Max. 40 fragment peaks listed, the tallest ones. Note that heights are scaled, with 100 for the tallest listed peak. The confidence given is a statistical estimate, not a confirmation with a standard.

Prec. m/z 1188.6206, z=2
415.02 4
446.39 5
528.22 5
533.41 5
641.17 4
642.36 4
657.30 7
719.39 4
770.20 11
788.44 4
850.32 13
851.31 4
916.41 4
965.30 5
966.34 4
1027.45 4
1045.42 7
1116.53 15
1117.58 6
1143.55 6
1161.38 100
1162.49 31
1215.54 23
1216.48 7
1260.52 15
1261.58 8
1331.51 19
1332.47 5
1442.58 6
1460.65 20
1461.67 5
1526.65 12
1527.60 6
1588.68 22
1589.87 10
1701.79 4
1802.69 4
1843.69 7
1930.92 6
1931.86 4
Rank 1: FALLETIKEAVPVDMWSPAMK
How sure: secure
Elemental formula: C110H174N24O30S2 | Backbone bonds with an ion: 12 of 20 | Source protein: Anaerobic nitrite reductase NSHB2 (NSHB2, O04985) | Observed mass: 2375.227 Da
Annotated peaks:
446.39	y4
533.41	y5
719.39	y6
850.32	y7
965.30	y8
1161.38	y10
1260.52	y11
1331.51	y12
1460.65	y13
1588.68	y14
1701.79	y15
1802.69	y16
788.44	b7
916.41	b8
1045.42	b9
1116.53	b10
1215.54	b11
1526.65	b14
1843.69	b16
1930.92	b17
1143.55	y10-H2O
1442.58	y13-H2O
657.30	b6-H2O
770.20	b7-H2O
1027.45	b9-H2O
1117.58	b10 isotope
1162.49	y10 isotope
1216.48	b11 isotope
1261.58	y11 isotope
1332.47	y12 isotope
1461.67	y13 isotope
1527.60	b14 isotope
1589.87	y14 isotope

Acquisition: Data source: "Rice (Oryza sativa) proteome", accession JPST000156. Material from Oryza sativa was analysed. Sample details: material: undifferentiated cultured cells; extract: tryptic digest. Proteolytic enzyme: trypsin. The instrument in this experiment was LTQ Orbitrap. Fragments were measured at unit resolution, so match them within 0.5 m/z.